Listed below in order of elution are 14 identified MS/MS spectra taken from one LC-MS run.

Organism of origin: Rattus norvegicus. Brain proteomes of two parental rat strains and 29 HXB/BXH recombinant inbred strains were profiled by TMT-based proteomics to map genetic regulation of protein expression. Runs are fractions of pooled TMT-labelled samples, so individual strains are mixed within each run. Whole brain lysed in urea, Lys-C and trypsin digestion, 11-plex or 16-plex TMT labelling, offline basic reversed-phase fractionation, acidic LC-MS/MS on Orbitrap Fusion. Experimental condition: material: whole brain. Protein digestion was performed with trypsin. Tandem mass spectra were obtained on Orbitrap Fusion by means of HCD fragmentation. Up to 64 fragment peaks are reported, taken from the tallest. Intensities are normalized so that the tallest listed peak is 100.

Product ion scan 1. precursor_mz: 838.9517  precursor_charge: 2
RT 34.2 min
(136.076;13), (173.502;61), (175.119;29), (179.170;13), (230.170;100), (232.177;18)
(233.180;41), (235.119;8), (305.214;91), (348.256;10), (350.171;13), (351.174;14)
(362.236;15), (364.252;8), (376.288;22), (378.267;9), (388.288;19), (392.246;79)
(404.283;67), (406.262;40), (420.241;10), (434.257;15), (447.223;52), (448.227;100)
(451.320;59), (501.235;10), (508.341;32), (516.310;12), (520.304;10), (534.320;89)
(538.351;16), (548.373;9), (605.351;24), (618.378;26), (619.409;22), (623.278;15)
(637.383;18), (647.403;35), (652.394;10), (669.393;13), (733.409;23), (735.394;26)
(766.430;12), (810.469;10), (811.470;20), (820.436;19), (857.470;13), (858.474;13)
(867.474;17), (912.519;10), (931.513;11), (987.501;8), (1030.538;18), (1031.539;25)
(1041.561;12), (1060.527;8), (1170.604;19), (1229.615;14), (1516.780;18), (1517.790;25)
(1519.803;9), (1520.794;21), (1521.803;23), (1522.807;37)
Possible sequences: {"[+304.2071]-VVDSDSTMSK[+304.2071]": "90%"}
Modifications: a TMTpro tag on the N-terminus and a TMTpro tag on K10 | Measured neutral mass: 1675.889 Da
Ions assigned:
305.214 cleaved tag
376.288 a1
404.283 b1
451.320 y1
538.351 y2
618.378 b3
669.393 y3
820.436 b5
857.470 y5
858.474 y5 isotope

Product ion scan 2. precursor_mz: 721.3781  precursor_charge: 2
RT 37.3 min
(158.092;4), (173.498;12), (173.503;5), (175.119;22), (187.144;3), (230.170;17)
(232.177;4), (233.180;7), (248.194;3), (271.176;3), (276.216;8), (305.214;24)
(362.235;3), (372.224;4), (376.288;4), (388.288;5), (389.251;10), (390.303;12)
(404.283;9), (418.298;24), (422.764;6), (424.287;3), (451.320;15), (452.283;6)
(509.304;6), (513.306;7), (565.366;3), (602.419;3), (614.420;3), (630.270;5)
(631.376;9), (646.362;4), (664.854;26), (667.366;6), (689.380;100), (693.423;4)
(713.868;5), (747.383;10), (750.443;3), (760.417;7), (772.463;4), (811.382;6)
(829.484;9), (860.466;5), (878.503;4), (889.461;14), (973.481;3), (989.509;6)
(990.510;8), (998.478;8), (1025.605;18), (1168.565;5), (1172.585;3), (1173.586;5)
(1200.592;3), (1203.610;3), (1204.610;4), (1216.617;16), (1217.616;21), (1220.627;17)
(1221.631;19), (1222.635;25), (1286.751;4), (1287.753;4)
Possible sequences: {"[+304.2071]-M[+15.9949]TEELETLR": "90%"}
Modifications: a TMTpro tag on the N-terminus and oxidation on M1 | Measured neutral mass: 1440.742 Da
Ions assigned:
158.092 y1-NH3
175.119 y1
271.176 y2-NH3
305.214 cleaved tag
372.224 y3-NH3
389.251 y3
631.376 y5
689.380 precursor-CH4SO^2
747.383 b4-CH4SO
760.417 y6
811.382 b4
860.466 b5-CH4SO
889.461 y7
973.481 y8-NH3
989.509 b6-CH4SO
990.510 y8

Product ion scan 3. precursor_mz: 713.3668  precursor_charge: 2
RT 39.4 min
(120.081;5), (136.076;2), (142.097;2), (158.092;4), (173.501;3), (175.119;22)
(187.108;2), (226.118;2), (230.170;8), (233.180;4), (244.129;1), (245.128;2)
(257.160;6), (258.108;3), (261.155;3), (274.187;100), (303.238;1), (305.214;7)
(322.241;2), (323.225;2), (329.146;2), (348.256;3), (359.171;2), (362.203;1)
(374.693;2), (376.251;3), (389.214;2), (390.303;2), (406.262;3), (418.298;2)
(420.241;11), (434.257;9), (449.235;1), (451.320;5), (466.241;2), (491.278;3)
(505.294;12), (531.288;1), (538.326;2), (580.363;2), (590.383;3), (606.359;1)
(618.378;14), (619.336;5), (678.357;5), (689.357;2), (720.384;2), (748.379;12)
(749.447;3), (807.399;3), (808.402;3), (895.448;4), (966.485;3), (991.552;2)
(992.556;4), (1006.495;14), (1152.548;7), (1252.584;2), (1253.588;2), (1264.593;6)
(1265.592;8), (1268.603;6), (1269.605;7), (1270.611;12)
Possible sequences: {"[+304.2071]-DAQEFAADVR": "99%"}
Modifications: a TMTpro tag on the N-terminus | Measured neutral mass: 1424.719 Da
Ions assigned:
120.081 imm. F
158.092 y1-NH3
175.119 y1
257.160 y2-NH3
258.108 int(QE)
274.187 y2
305.214 cleaved tag
329.146 int(AQE)
389.214 y3
420.241 b1
491.278 b2
531.288 y5
619.336 b3
678.357 y6
720.384 a4
748.379 b4
807.399 y7
808.402 y7 isotope
895.448 b5
966.485 b6
1006.495 y9
1152.548 b8

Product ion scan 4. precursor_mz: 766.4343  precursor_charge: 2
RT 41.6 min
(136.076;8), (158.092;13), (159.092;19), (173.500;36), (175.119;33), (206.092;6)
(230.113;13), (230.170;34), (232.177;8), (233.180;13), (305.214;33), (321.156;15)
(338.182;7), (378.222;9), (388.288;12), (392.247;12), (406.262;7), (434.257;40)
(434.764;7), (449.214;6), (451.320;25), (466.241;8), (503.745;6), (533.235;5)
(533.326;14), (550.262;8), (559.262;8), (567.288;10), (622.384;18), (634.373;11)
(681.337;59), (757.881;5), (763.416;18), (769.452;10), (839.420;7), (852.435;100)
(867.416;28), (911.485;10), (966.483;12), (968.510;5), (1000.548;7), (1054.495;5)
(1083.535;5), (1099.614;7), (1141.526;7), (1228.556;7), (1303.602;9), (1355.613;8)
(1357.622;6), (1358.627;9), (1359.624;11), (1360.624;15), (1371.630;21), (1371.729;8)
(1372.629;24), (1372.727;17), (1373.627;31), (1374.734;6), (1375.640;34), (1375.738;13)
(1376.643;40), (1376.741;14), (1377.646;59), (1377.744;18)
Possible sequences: {"[+304.2071]-EVTEFGNK[+304.2071]": "90%"}
Modifications: a TMTpro tag on the N-terminus and a TMTpro tag on K8 | Measured neutral mass: 1530.854 Da
Ions assigned:
305.214 cleaved tag
406.262 a1
434.257 b1
451.320 y1
533.326 b2
622.384 y3
634.373 b3
763.416 b4
769.452 y4

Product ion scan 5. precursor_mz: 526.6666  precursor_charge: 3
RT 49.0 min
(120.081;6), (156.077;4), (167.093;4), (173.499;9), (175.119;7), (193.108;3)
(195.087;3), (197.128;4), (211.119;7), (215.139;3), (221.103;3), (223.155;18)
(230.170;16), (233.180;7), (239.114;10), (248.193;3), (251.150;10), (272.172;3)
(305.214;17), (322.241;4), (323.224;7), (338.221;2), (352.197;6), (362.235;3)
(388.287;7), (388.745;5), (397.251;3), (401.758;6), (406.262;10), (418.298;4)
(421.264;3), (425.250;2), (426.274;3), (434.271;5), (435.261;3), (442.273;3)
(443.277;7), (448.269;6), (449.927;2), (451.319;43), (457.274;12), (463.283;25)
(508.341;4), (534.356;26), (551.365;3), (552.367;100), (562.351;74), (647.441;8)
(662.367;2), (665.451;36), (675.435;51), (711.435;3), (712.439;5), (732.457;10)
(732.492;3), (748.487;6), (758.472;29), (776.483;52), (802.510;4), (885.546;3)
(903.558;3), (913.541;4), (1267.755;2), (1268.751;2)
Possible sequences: {"[+304.2071]-TGVLTHITK[+304.2071]": "99%"}
Modifications: a TMTpro tag on the N-terminus and a TMTpro tag on K9 | Measured neutral mass: 1576.978 Da
Ions assigned:
197.128 int(LT-H2O)
211.119 int(TH-CO)
215.139 int(LT)
221.103 int(TH-H2O)
223.155 int(HI-CO)
239.114 int(TH)
251.150 int(HI)
305.214 cleaved tag
352.197 int(LTH)
401.758 y4^2
406.262 b1
443.277 y5-H2O^2
448.269 b6-H2O^2
451.319 y1
457.274 b6^2
463.283 b2
534.356 a3
552.367 y2
562.351 b3
647.441 y3-H2O
665.451 y3
675.435 b4
748.487 a5
758.472 b5-H2O
776.483 b5
802.510 y4
885.546 y5-H2O
903.558 y5
913.541 b6

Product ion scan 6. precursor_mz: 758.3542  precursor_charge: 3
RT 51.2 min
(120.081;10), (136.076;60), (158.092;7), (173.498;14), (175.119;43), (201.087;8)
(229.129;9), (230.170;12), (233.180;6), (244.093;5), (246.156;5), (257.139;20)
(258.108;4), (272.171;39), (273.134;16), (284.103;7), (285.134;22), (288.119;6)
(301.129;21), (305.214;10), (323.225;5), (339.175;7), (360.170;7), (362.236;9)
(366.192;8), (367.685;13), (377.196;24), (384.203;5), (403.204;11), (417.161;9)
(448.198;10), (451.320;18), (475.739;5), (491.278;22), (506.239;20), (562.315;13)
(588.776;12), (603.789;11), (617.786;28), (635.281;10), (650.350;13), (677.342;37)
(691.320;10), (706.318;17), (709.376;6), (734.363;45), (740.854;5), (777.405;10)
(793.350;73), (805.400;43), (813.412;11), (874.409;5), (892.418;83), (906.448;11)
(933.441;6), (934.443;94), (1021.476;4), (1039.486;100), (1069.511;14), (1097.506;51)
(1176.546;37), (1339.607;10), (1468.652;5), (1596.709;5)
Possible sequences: {"[+304.2071]-GEADGAEYHFVSAEEMAR": "99%"}
Modifications: a TMTpro tag on the N-terminus | Measured neutral mass: 2272.041 Da
Ions assigned:
120.081 imm. F
136.076 imm. Y
158.092 y1-NH3
175.119 y1
201.087 int(EA)
229.129 y2-NH3
244.093 int(ADG)
246.156 y2
257.139 int(HF-CO)
258.108 int(GAE)
273.134 int(YH-CO)
285.134 int(HF)
288.119 int(SAE)
301.129 int(YH)
305.214 cleaved tag
360.170 y3-NH3
362.236 b1
377.196 y3
384.203 int(HFV)
417.161 int(SAEE)
448.198 int(YHF)
491.278 b2
506.239 y4
562.315 b3
588.776 y10^2
617.786 b9^2
635.281 y5
677.342 b4
691.320 b10^2
706.318 y6
734.363 b5
740.854 b11^2
777.405 a6
793.350 y7
805.400 b6
874.409 y8-H2O
892.418 y8
906.448 a7
934.443 b7
1021.476 y9-H2O
1039.486 y9
1069.511 a8
1097.506 b8
1176.546 y10
1339.607 y11
1468.652 y12
1596.709 y14

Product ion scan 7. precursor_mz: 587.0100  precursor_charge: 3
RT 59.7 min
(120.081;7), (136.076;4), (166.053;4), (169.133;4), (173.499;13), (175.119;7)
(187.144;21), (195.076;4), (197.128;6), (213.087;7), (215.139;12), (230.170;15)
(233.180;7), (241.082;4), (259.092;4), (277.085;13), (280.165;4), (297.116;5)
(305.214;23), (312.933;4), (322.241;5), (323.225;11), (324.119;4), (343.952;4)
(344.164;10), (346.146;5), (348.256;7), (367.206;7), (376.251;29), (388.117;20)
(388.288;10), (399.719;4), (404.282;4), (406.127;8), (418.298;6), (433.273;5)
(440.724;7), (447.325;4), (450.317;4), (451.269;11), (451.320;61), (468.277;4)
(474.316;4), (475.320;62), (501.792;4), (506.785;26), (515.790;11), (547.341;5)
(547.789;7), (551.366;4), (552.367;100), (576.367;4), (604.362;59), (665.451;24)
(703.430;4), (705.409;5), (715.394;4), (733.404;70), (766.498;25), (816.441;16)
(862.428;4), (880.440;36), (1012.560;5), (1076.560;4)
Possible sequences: {"[+304.2071]-AVEEM[+15.9949]ITITK[+304.2071]": "99%"}
Modifications: a TMTpro tag on the N-terminus, oxidation on M5 and a TMTpro tag on K10 | Measured neutral mass: 1758.008 Da
Ions assigned:
187.144 int(IT-CO)
197.128 int(IT-H2O)
215.139 int(IT)
241.082 int(EE-H2O)
259.092 int(EE)
277.085 int(EM[+15.9949])
305.214 cleaved tag
348.256 a1
376.251 b1
388.117 int(EEM[+15.9949]-H2O)
406.127 int(EEM[+15.9949])
447.325 a2
451.320 y1
475.320 b2
552.367 y2
576.367 a3
604.362 b3
665.451 y3
705.409 a4
715.394 b4-H2O
733.404 b4
766.498 y4
816.441 b5-CH4SO
862.428 b5-H2O
880.440 b5
1076.560 b7-H2O

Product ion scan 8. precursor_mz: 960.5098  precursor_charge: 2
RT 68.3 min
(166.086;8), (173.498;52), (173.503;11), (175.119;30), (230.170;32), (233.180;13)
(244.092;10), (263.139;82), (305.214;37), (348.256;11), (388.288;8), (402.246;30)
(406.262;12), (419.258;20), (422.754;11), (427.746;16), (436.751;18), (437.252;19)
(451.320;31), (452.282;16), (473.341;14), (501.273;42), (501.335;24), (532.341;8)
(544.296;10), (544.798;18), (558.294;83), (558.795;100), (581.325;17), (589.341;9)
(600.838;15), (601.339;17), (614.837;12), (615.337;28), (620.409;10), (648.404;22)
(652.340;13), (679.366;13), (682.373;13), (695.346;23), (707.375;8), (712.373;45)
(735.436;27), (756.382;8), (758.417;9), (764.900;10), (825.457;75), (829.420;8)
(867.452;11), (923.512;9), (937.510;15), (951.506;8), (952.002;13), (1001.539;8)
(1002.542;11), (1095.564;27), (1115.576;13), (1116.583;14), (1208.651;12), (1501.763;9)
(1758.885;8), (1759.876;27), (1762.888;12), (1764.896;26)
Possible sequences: {"[+304.2071]-FETANLDIPPANASR": "99%"}
Modifications: a TMTpro tag on the N-terminus | Measured neutral mass: 1919.005 Da
Ions assigned:
175.119 y1
305.214 cleaved tag
452.282 b1
581.325 b2
682.373 b3
695.346 y7-NH3
712.373 y7
825.457 y8
867.452 b5
951.506 precursor-H2O^2
952.002 precursor-NH3^2
1095.564 b7
1208.651 b8

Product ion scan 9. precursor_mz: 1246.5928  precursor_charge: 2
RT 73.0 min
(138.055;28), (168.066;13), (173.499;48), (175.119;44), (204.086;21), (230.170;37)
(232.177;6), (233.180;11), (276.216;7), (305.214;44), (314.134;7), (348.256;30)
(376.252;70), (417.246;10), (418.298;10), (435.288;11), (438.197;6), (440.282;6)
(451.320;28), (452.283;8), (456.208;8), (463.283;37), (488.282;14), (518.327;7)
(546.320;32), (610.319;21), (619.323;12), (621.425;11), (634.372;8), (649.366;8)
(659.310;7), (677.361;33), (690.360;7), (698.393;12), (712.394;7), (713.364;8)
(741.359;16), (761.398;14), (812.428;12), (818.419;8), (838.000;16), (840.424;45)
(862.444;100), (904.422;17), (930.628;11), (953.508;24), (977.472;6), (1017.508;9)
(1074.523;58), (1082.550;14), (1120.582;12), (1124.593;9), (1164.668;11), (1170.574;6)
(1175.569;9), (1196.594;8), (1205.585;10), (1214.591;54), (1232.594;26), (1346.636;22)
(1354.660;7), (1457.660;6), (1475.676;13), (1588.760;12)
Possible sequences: {"[+304.2071]-ASM[+15.9949]MYLENGTPDTAAMALER": "95%"}
Modifications: a TMTpro tag on the N-terminus and oxidation on M3 | Measured neutral mass: 2491.171 Da
Ions assigned:
175.119 y1
305.214 cleaved tag
314.134 int(TPD)
348.256 a1
376.252 b1
417.246 y3
435.288 a2
456.208 int(PDTAA)
463.283 b2
488.282 y4
546.320 b3-CH4SO
610.319 b3
619.323 y5
677.361 b4-CH4SO
690.360 y6
713.364 a4
741.359 b4
761.398 y7
840.424 b5-CH4SO
862.444 y8
904.422 b5
953.508 b6-CH4SO
977.472 y9
1017.508 b6
1074.523 y10
1082.550 b7-CH4SO
1175.569 y11
1196.594 b8-CH4SO
1214.591 y12-H2O
1232.594 y12
1346.636 y13
1354.660 b10-CH4SO
1457.660 y14-H2O
1475.676 y14
1588.760 y15

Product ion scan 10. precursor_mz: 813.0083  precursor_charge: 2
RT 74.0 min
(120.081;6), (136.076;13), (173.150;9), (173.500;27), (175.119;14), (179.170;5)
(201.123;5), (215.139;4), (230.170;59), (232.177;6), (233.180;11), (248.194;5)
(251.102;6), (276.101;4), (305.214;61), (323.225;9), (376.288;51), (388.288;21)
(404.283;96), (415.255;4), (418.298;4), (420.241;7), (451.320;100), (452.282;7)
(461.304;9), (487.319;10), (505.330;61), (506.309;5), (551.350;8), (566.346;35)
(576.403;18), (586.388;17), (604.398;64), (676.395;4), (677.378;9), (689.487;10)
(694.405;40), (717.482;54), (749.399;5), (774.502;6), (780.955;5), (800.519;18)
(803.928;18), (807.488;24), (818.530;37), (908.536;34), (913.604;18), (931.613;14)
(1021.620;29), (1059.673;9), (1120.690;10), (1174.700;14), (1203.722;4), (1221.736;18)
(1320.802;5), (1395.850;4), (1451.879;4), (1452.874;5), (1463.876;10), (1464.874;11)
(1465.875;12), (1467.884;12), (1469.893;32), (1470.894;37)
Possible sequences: {"[+304.2071]-VTVLTLQDK[+304.2071]": "99%"}
Modifications: a TMTpro tag on the N-terminus and a TMTpro tag on K9 | Measured neutral mass: 1624.002 Da
Ions assigned:
201.123 int(TV)
215.139 int(LT)
305.214 cleaved tag
376.288 a1
404.283 b1
415.255 int(TVLT)
451.320 y1
487.319 b2-H2O
505.330 b2
566.346 y2
576.403 a3
586.388 b3-H2O
604.398 b3
676.395 y3-H2O
677.378 y3-NH3
689.487 a4
694.405 y3
717.482 b4
800.519 b5-H2O
807.488 y4
818.530 b5
908.536 y5
913.604 b6-H2O
931.613 b6
1021.620 y6
1059.673 b7
1120.690 y7
1174.700 b8
1203.722 y8-H2O
1221.736 y8

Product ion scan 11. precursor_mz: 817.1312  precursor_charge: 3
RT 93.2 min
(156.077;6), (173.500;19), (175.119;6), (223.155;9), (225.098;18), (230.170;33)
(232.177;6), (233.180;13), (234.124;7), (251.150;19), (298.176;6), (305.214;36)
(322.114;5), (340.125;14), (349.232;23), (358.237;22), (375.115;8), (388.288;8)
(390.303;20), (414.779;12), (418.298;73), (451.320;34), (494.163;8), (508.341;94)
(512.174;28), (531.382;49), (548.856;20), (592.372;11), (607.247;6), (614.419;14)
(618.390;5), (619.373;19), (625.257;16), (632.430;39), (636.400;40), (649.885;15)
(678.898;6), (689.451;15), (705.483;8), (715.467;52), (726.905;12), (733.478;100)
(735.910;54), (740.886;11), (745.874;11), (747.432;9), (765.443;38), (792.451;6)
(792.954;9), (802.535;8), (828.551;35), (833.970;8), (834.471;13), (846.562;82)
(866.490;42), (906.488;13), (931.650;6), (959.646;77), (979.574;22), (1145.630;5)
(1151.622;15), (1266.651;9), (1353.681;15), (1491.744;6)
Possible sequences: {"[+304.2071]-LLTTILHSDGDLTEQGK[+304.2071]": "99%"}
Modifications: a TMTpro tag on the N-terminus and a TMTpro tag on K17 | Measured neutral mass: 2448.372 Da
Ions assigned:
223.155 int(LH-CO)
225.098 int(HS)
251.150 int(LH)
305.214 cleaved tag
322.114 int(HSD-H2O)
340.125 int(HSD)
375.115 int(SDGD)
390.303 a1
418.298 b1
451.320 y1
508.341 y2
531.382 b2
548.856 b7^2
592.372 b8^2
614.419 b3-H2O
618.390 y3-H2O
619.373 y3-NH3
632.430 b3
636.400 y3
649.885 b9^2
705.483 a4
715.467 b4-H2O
726.905 b11-H2O^2
733.478 b4
735.910 b11^2
745.874 y11^2
747.432 y4-H2O
765.443 y4
792.451 b12^2
792.954 b12^2 isotope
828.551 b5-H2O
833.970 b13-H2O^2
834.471 b13-H2O^2 isotope
846.562 b5
866.490 y5
931.650 a6
959.646 b6
979.574 y6
1151.622 y8
1266.651 y9
1353.681 y10

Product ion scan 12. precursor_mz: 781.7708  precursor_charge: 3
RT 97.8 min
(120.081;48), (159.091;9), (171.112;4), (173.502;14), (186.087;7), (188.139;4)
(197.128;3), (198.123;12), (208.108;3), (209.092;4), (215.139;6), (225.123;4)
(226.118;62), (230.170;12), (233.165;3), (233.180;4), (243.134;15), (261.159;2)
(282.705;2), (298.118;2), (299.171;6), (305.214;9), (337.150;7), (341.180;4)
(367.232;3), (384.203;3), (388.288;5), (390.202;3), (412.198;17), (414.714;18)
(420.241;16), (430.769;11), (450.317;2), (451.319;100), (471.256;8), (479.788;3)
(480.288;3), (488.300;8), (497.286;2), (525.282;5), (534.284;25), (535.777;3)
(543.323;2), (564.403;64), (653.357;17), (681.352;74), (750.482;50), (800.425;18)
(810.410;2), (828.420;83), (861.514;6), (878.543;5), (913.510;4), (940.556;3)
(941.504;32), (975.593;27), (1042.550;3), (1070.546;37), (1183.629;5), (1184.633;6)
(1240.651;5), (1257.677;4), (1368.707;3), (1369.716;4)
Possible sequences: {"[+304.2071]-DNFFIELGQPQWLK[+304.2071]": "99%"}
Modifications: a TMTpro tag on the N-terminus and a TMTpro tag on K14 | Measured neutral mass: 2342.291 Da
Ions assigned:
120.081 imm. F
159.091 imm. W
171.112 int(LG)
186.087 int(GQ)
198.123 int(QP-CO)
215.139 int(IE-CO)
225.123 int(IE-H2O)
226.118 int(QP)
233.165 int(FI-CO)
243.134 int(IE)
261.159 int(FI)
282.705 y2^2
299.171 int(LGQ)
305.214 cleaved tag
367.232 y3-NH3^2
390.202 int(FIE)
412.198 int(PQW)
420.241 b1
451.319 y1
479.788 y5-NH3^2
480.288 y5-NH3^2 isotope
488.300 y5^2
525.282 int(PQWL)
534.284 b2
564.403 y2
653.357 a3
681.352 b3
750.482 y3
800.425 a4
810.410 b4-H2O
828.420 b4
861.514 y4-NH3
878.543 y4
913.510 a5
941.504 b5
975.593 y5
1042.550 a6
1070.546 b6
1183.629 b7
1184.633 b7 isotope
1240.651 b8
1368.707 b9
1369.716 b9 isotope

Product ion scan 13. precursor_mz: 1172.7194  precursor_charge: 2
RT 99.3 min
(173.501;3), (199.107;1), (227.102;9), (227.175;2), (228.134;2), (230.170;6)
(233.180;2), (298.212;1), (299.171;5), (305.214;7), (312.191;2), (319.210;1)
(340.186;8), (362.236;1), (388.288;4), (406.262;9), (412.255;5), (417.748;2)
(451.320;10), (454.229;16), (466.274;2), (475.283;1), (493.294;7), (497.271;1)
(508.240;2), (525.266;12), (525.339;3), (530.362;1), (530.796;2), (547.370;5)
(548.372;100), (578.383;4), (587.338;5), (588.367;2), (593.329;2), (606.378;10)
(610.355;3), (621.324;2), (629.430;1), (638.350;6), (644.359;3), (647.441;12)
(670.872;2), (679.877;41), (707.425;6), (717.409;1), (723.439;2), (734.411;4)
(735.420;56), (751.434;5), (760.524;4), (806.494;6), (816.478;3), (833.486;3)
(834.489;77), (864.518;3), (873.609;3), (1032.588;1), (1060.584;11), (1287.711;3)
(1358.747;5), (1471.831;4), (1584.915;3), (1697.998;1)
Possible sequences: {"[+304.2071]-TSLEVPEINALLLVPK[+304.2071]": "99%"}
Modifications: a TMTpro tag on the N-terminus and a TMTpro tag on K16 | Measured neutral mass: 2343.424 Da
Ions assigned:
199.107 int(PE-CO)
227.102 int(PE)
227.175 int(LL)
228.134 int(IN)
298.212 int(ALL)
299.171 int(INA)
305.214 cleaved tag
340.186 int(PEI)
406.262 b1
412.255 int(INAL)
451.320 y1
454.229 int(PEIN)
475.283 b2-H2O
493.294 b2
525.266 int(PEINA)
530.362 y2-H2O
548.372 y2
578.383 a3
588.367 b3-H2O
606.378 b3
629.430 y3-H2O
638.350 int(PEINAL)
647.441 y3
707.425 a4
717.409 b4-H2O
735.420 b4
760.524 y4
806.494 a5
816.478 b5-H2O
834.489 b5
873.609 y5
1032.588 a7
1060.584 b7
1287.711 b9
1358.747 b10
1471.831 b11
1584.915 b12
1697.998 b13

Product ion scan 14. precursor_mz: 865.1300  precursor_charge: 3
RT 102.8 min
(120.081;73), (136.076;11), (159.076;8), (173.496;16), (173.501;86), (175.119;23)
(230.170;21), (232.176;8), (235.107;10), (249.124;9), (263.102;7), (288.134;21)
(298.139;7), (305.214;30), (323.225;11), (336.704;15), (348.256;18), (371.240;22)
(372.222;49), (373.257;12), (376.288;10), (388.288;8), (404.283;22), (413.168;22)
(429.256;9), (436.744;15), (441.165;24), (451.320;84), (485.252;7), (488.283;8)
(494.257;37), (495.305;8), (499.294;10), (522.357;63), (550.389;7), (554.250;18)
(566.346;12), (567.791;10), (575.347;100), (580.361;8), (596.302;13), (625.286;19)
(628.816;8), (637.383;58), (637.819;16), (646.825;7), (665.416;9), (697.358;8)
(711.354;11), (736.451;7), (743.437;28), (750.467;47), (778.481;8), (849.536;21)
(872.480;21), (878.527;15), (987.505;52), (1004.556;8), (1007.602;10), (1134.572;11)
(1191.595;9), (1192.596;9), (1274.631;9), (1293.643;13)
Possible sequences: {"[+304.2071]-VGNPAEDFGTFFSAVIDAK[+304.2071]": "99%"}
Modifications: a TMTpro tag on the N-terminus and a TMTpro tag on K19 | Measured neutral mass: 2592.368 Da
Ions assigned:
120.081 imm. F
159.076 int(GT)
235.107 int(FS)
249.124 int(TF)
263.102 int(DF)
298.139 int(PAE)
305.214 cleaved tag
376.288 a1
404.283 b1
413.168 int(PAED)
451.320 y1
495.305 y7-H2O^2
522.357 y2
575.347 b3
637.383 y3
743.437 b5
750.467 y4
849.536 y5
872.480 b6
987.505 b7
1007.602 y7
1134.572 b8
1191.595 b9
1192.596 b9 isotope
1274.631 b10-H2O